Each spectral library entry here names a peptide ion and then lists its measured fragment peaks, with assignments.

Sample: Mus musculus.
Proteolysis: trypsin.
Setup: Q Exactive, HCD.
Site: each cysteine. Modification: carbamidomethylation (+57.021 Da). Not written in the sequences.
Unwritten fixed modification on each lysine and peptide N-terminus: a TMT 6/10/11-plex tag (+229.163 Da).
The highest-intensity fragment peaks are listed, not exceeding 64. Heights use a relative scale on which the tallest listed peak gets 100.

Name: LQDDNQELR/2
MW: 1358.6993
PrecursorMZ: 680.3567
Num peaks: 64
102.06 9 Imm-E
102.09 21
112.09 9 Imm-R-NH3
115.09 5
116.07 11
123.12 6
156.11 8
158.09 28 y1-NH3
158.12 30
159.07 3
170.12 3
173.15 5
175.12 71 y1
184.13 5
186.08 11
186.15 11
188.13 12
188.16 9
190.07 3
200.13 6
202.11 3
216.12 22
230.08 3 internal-DN
230.17 100 whole tag
243.11 8 internal-NQ
271.18 15 y2-NH3
288.20 77 y2
300.97 8
315.26 29 a1
318.98 3
343.25 40 b1
373.20 3
376.27 8
377.19 6
399.20 5
433.28 3
443.32 3 a2
471.31 23 b2
545.30 7 y4
583.38 6
583.88 13
584.27 3
584.77 5
586.34 44 b3
642.32 17 y5-NH3
659.35 65 y5
701.37 40 b4
774.37 27 y6
815.41 18 b5
832.44 3
889.40 7 y7
943.47 19 b6
982.58 3
1000.44 6 y8-NH3
1017.46 7 y8
1044.51 6 a7
1072.51 17 b7
1130.54 5
1131.54 6
1185.57 8
1187.57 7
1202.58 12
1203.59 14
1204.59 18
ID confidence: confident, 99%